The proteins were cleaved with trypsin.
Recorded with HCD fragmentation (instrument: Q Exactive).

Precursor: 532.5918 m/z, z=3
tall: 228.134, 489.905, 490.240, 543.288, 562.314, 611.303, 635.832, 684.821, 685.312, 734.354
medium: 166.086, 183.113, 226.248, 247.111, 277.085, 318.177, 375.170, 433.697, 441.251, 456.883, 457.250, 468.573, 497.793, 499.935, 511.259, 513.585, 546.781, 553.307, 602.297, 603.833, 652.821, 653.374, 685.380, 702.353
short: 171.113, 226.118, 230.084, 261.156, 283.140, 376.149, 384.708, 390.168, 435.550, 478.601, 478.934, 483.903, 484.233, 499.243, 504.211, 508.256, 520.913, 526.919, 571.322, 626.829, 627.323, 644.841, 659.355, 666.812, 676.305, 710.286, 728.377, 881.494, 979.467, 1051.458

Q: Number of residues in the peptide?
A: Residue count: 14.

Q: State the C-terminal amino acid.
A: Lysine (K).

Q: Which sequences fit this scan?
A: GAVM(+15.99)EILRS(+79.97)PQGNK
Conf.: secure

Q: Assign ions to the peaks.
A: {"y2": 261.156, "y3": 318.177, "y5": 543.288, "y6": 710.286, "y7^2+": 433.697, "y8": 979.467, "y8^2+": 490.240, "y9^2+": 546.781, "y10^2+": 611.303, "y11^2+": 684.821, "y11^3+": 456.883, "y12^2+": 734.354, "y12^3+": 489.905, "y13^3+": 513.585, "b3": 228.134, "b4": 375.170, "b5": 504.211, "y7-H3PO4^2+": 384.708, "y8-H3PO4": 881.494, "y8-H3PO4^2+": 441.251, "y9-H3PO4^2+": 497.793, "y10-H3PO4^2+": 562.314, "y10-H2O^2+": 602.297, "y11-H3PO4^2+": 635.832, "y11-CH4SO^2+": 652.821, "y11-NH3^2+": 676.305, "y12-CH4SO^2+": 702.353, "parent-H3PO4^3+": 499.935, "parent-CH4SO^3+": 511.259, "parent-NH3^3+": 526.919, "internal-AV": 171.113, "internal-PQ": 226.118, "internal-VM(+15.99)": 247.111, "internal-M(+15.99)E": 277.085, "internal-PQG": 283.140, "internal-M(+15.99)EI": 390.168}